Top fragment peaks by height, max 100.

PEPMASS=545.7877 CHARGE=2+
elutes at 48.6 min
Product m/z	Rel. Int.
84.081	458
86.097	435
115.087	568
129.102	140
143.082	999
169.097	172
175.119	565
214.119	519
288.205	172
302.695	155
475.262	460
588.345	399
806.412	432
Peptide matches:
1. AAAASMLASAAR - very high, 99%
Elemental formula: C44H79N15O15S
Calculated monoisotopic mass: 1089.5601 Da
Precursor mass error: +0.7 ppm
Explained intensity: 80%
Cleavages seen: 6 of 11
Neutral mass: 1089.561 Da
Residues the ladder does not order: S5-M6, A8-A11
Ion assignments: y1 (175.119), y5 (475.262), y6 (588.345), y8 (806.412), b2 (143.082), b3 (214.119), a2 (115.087), immonium L/I (86.097)

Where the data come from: Sampled organism(s): Microbacterium sp. LEw-1055. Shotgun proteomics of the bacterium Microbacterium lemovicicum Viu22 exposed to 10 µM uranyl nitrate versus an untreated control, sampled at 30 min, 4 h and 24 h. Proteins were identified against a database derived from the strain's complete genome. enzyme=trypsin. MS/MS acquired on Q Exactive HF.